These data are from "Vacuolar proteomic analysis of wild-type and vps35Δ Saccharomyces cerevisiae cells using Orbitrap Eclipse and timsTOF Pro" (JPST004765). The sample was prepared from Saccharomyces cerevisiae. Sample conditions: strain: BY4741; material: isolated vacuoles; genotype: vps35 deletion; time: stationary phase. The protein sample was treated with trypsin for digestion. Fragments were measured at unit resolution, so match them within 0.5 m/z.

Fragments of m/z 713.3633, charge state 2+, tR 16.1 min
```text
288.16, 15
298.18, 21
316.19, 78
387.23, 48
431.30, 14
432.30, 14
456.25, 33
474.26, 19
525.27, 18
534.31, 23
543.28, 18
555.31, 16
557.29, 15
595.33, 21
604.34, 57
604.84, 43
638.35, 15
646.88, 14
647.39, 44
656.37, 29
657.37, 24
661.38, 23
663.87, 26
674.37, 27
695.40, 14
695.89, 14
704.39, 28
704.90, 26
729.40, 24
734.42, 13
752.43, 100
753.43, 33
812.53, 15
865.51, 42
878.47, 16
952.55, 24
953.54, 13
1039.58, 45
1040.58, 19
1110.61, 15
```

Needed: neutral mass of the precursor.
1424.712 Da, which is the difference m/z − 1.00728 multiplied by 2.

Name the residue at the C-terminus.
That is serine (S).

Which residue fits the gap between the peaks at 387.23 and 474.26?
Gap: 87.03 | Match: serine (S) | Residue mass: 87.03

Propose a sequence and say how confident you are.
VTDASSLPHVAELS
Posterior probability: 0.99
Other contenders: none

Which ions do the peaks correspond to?
y7: 752.43
y8: 865.51
y9: 952.55
y10: 1039.58
y11: 1110.61
y13^2: 663.87
b3: 316.19
b4: 387.23
b5: 474.26
b7: 674.37
y6-NH3: 638.35
y7-H2O: 734.42
b3-H2O: 298.18
b5-H2O: 456.25
b6-H2O: 543.28
b7-H2O: 656.37
a3: 288.16
b12^2 or y12-H2O^2: 604.34
precursor-H2O^2: 704.39
y7+i: 753.43
y9+i: 953.54
y10+i: 1040.58

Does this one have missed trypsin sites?
Missed sites: 0.

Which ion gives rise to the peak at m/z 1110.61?
Peak at m/z 1110.61, assigned y11: the last 11 residues (ASSLPHVAELS), charge 1+.